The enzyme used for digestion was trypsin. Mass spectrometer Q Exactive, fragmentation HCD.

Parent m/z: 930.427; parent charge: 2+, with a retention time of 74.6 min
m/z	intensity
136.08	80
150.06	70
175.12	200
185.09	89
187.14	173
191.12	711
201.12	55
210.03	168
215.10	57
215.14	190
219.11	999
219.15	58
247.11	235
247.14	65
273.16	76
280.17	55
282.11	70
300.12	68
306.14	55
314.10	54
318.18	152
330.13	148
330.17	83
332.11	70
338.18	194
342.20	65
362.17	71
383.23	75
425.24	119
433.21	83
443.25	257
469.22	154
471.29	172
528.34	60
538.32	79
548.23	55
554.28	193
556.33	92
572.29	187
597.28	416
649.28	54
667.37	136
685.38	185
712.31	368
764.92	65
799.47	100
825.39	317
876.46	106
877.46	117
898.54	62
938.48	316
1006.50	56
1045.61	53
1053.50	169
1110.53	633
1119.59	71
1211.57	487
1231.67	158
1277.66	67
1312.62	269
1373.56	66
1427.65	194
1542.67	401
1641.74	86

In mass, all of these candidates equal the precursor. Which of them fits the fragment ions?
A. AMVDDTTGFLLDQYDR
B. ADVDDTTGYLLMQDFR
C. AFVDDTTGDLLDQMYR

Candidate C. Matched b and y fragment ions: 1 for A, 1 for B and 19 for C.

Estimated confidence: almost certain
Explained peaks: 136.08 immonium Y, 175.12 y1, 191.12 a2, 215.10 int VD, 219.11 b2, 219.15 int FV-CO, 247.14 int FV, 314.10 int DDT-H2O, 318.18 b3, 330.13 int VDD, 332.11 int DDT, 338.18 y2, 342.20 int DLL, 362.17 int FVD, 433.21 b4, 469.22 y3, 548.23 b5, 597.28 y4, 649.28 b6, 712.31 y5, 825.39 y6, 938.48 y7, 1053.50 y8, 1110.53 y9, 1211.57 y10, 1312.62 y11, 1427.65 y12, 1542.67 y13, 1641.74 y14